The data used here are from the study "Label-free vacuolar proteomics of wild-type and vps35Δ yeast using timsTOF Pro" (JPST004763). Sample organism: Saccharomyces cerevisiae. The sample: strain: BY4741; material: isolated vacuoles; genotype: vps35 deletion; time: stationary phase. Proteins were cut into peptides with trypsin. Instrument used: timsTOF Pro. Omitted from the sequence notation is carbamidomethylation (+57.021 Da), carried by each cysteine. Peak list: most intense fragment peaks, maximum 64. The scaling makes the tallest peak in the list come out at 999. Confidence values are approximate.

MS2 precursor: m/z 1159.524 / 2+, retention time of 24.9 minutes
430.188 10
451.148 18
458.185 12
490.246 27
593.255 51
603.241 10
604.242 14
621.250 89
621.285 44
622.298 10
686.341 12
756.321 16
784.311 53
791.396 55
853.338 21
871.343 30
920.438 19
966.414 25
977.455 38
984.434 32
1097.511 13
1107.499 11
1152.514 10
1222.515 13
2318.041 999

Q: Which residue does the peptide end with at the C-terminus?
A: Lysine (K)

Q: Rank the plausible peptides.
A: YGDDGIYSIIDEGEGIMEVDK [99%]

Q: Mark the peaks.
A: 490.246: y4 | 621.285: y5 | 791.396: y7 | 920.438: y8 | 977.455: y9 | 451.148: b4 | 621.250: b6 | 784.311: b7 | 871.343: b8 | 984.434: b9 | 1097.511: b10 | 603.241: b6-H2O | 853.338: b8-H2O | 966.414: b9-H2O | 593.255: a6 | 756.321: a7 | 2318.041: parent

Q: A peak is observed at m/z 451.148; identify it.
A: The identity of the m/z 451.148 peak is b4: the first 4 residues (YGDD), charge 1+.

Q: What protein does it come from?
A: Carboxypeptidase S (CPS1, P27614), residues 258 to 278.

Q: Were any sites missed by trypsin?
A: Count: 0.